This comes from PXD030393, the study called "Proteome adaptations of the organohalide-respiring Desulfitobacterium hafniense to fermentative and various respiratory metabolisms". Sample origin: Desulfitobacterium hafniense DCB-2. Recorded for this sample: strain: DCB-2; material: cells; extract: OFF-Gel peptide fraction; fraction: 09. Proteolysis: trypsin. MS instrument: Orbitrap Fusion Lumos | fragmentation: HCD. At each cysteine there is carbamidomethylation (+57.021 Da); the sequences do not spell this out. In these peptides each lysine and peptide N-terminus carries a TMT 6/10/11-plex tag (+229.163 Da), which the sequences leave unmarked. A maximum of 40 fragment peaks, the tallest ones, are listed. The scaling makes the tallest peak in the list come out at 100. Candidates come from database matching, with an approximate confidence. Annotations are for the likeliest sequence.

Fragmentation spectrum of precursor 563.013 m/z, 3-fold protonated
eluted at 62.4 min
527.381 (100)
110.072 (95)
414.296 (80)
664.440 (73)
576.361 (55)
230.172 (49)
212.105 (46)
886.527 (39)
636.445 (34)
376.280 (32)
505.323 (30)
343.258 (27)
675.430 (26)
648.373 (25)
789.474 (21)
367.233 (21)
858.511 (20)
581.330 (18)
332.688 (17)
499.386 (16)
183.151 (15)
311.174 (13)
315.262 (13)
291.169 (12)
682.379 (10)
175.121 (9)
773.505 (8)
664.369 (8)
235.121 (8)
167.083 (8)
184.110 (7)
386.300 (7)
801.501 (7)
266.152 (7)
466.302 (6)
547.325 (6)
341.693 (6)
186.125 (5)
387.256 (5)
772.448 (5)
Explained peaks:
ion	m/z
y1 +K	376.280
y2 +E	505.323
y3 +A	576.361
y4 +V	675.430
y5 +N	789.474
y6 +P	886.527
b1 +I	343.258
b2 +A	414.296
b3 +I	527.381
b4 +H	664.440
b5 +H	801.501
y5-NH3	772.448
a1	315.262
a2	386.300
a3	499.386
a4	636.445
a5	773.505
int. PN-CO	184.110
int. PN	212.105
int. HP	235.121
int. PNV	311.174
imm H	110.072
whole tag	230.172
Leading candidate: IAIHHPNVAEK
Match confidence: 0.99
PTMs: only the fixed ones
Chemical formula: C71[13C]8H129N19[15N]2O19
Cleavages seen: 10 of 10
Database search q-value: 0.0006
Measured neutral mass: 1686.017 Da